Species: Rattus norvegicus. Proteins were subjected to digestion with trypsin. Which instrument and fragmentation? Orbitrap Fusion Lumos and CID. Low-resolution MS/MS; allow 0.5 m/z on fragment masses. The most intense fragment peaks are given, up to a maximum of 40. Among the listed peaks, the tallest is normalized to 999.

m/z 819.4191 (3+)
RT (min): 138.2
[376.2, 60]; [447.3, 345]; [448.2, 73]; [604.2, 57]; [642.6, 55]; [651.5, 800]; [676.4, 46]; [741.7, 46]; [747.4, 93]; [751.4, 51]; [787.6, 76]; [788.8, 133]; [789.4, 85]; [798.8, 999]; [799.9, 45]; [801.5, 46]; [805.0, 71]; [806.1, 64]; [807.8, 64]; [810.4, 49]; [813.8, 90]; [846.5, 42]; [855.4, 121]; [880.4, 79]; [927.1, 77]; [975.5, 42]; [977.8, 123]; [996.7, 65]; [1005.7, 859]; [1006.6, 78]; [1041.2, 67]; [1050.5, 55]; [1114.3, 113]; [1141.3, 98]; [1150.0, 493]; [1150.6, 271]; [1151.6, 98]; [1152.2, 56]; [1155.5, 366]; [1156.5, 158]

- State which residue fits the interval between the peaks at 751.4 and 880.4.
  The observed gap, 129.0, agrees with the residue mass of glutamate (E), 129.0.

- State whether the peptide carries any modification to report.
  Yes, the peptide is modified: a TMT 6/10/11-plex tag on the N-terminus, carbamidomethylation on C7 and a TMT 6/10/11-plex tag on K18.

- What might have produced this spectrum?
  [TMT6plex]-SSVTFEC[Carbamidomethyl]DLGREVANDAK[TMT6plex]
How sure: confident

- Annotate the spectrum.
  y2 447.3, y2 13C 448.2, b4 604.2, y10 2+ 651.5, y4 676.4, b11 2+ 741.7, y5 747.4, b5 751.4, y12 2+ 788.8, precursor-H2O 3+ 813.8, y6 846.5, b13 2+ 855.4, b6 880.4, y14 2+ 927.1, y7 975.5, y15 2+ 977.8, b16 2+ 1005.7, b17 2+ 1041.2, b8 1155.5, b8 13C 1156.5

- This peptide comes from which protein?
  Polymeric immunoglobulin receptor (Pigr, P15083), residues 251 to 268.